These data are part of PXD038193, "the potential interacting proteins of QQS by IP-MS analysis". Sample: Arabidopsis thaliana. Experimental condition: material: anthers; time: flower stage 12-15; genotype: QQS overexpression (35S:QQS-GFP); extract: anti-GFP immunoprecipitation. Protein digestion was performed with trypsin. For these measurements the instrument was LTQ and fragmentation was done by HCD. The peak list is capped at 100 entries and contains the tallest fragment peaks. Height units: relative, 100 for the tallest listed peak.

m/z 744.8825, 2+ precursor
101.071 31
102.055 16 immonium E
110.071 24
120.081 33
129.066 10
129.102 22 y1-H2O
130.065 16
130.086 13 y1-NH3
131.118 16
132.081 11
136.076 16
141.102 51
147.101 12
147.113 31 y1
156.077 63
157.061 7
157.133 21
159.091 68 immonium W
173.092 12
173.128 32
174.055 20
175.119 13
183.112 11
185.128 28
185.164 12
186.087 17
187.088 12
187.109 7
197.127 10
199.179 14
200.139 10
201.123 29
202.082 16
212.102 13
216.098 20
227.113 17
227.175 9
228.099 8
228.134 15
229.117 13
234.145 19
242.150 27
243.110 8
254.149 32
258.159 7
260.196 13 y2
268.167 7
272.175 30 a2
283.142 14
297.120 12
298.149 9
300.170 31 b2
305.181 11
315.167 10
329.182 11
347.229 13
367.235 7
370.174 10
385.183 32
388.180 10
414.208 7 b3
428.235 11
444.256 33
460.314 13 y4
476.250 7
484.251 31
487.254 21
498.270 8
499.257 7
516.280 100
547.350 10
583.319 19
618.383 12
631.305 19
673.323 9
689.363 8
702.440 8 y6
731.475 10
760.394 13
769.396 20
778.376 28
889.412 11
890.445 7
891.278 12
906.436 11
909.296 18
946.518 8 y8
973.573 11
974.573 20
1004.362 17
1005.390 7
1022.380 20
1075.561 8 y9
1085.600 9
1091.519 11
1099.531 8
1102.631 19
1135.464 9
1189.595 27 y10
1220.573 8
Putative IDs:
  IWNEEDELSILK (0.90)
Modifications: none | Chemical formula: C67H105N15O23 | Calculated monoisotopic mass: 1487.7508 Da | Precursor error: -0.2 ppm | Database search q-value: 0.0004